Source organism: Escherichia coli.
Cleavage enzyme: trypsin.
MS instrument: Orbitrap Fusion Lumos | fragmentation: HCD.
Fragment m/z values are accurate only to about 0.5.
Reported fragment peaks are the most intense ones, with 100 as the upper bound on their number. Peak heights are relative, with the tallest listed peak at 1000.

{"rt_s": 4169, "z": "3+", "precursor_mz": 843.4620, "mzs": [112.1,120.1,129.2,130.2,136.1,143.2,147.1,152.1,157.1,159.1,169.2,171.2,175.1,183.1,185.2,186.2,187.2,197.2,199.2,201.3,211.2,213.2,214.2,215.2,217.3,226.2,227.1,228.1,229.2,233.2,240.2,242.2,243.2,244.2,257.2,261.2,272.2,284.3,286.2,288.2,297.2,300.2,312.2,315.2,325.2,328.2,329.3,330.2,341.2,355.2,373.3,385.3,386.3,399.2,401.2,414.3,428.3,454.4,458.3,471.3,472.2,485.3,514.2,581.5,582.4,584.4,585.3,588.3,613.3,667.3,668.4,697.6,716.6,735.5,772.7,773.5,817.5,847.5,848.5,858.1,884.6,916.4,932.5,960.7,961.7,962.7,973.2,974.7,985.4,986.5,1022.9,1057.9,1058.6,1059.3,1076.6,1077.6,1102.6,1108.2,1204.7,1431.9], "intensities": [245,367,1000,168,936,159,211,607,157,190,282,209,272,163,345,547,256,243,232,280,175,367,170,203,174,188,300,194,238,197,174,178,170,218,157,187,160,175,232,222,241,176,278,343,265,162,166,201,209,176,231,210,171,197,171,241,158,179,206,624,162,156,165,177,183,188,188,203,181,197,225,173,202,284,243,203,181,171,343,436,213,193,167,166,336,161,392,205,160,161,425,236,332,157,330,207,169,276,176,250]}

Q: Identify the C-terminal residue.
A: Arginine [R].

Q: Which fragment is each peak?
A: 175.1: y1; 272.2: y2; 329.3: y3; 588.3: y6; 735.5: y7; 848.5: y8; 961.7: y9; 1076.6: y10; 1204.7: y11; 1431.9: y14; 716.6: y14++; 858.1: y17++; 973.2: y19++; 1022.9: y20++; 1058.6: y21++; 186.2: b2; 315.2: b3; 414.3: b4; 485.3: b5; 584.4: b6; 157.1: y1-H2O; 312.2: y3-NH3; 169.2: b2-NH3; 297.2: b3-H2O; 120.1: imm(F); 962.7: y9 M+1; 1077.6: y10 M+1

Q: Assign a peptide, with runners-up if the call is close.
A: GKEVAVDDGILGGLKDILFGTTGPR
P(correct): 0.99
Also possible: n/a

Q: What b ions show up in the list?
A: b2, b3, b4, b5 and b6.